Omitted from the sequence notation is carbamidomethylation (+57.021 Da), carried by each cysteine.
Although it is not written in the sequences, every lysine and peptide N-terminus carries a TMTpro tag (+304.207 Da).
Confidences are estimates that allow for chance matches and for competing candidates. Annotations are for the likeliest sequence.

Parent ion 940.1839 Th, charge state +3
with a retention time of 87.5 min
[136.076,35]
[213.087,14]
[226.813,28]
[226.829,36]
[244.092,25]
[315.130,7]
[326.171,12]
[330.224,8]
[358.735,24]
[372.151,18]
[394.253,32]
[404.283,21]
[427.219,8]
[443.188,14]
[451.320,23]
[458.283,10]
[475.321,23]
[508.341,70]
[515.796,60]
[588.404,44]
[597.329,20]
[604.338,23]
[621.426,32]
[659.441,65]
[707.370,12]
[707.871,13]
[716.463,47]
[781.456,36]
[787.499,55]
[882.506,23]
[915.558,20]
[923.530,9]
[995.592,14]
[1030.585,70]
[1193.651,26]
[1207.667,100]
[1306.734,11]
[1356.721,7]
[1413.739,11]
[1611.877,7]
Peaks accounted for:
| m/z | ion |
|---|---|
| 136.076 | Imm-Y |
| 213.087 | int PD |
| 244.092 | int QD |
| 315.130 | int AQD |
| 326.171 | int PDL |
| 372.151 | int GAQD |
| 404.283 | b1 |
| 427.219 | int PDLT |
| 451.320 | y1 |
| 475.321 | b2 |
| 508.341 | y2 |
| 588.404 | b3 |
| 604.338 | y8 2+ |
| 621.426 | y3 |
| 659.441 | b4 |
| 716.463 | b5 |
| 781.456 | y4 |
| 787.499 | b6 |
| 882.506 | y5 |
| 915.558 | b7 |
| 995.592 | y6 |
| 1030.585 | b8 |
| 1193.651 | b9 |
| 1207.667 | y8 |
| 1306.734 | y9 |
| 1356.721 | b10 |
| 1413.739 | b11 |
| 1611.877 | b13 |
Best candidate: VALAGAQDYYGVVPDLTCLGK
Match probability: 0.99
Chemical formula: C115[13C]14H206N26[15N]4O37S
Monoisotopic mass: 2817.5232 Da
Error: +2.4 ppm
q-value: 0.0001
Measured neutral mass: 2817.530 Da

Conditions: The proteins had been digested by trypsin. The instrument in this experiment was Orbitrap Fusion Lumos.